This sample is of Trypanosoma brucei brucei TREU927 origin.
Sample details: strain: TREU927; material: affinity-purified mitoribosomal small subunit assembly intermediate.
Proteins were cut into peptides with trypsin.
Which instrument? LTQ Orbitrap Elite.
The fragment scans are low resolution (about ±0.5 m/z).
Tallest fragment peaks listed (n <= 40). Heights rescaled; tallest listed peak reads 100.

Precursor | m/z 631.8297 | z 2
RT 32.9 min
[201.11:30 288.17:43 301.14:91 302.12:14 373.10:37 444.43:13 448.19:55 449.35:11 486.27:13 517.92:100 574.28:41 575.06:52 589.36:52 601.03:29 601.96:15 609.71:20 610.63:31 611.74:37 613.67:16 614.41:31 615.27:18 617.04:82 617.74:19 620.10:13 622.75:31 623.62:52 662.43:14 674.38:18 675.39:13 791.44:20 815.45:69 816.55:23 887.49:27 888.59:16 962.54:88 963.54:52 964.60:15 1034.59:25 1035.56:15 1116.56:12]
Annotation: 301.14 [y3 +PGK], 448.19 [y4 +F], 674.38 [y6 +PE], 887.49 [y8 +GR], 444.43 [y8²⁺], 1034.59 [y9 +F], 517.92 [y9²⁺], 574.28 [y10²⁺ +I], 589.36 [b5], 815.45 [b7 +PE], 962.54 [b8 +F], 1116.56 [b10 +PG], 201.11 [a2], 622.75 [parent-H2O²⁺], 449.35 [y4 M+1], 816.55 [b7 M+1], 888.59 [y8 M+1], 963.54 [b8 M+1], 1035.56 [y9 M+1]
Match: DIFGRPEFPGK (confidence 99%)
Modified residues: none
Molecular formula: C59H87N15O16
Calculated mass: 1261.6455 Da
Precursor mass error: -0.5 ppm
Matched intensity: 57%
Cleavages seen: 7 of 10
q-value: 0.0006
Protein: Ribosomal protein L11, putative (30M24.135, Q586R9)
Protein positions: 37-47
Protein's organism: Trypanosoma brucei
Order not fixed by the main ion series: G4-R5, P6-E7, P9-G10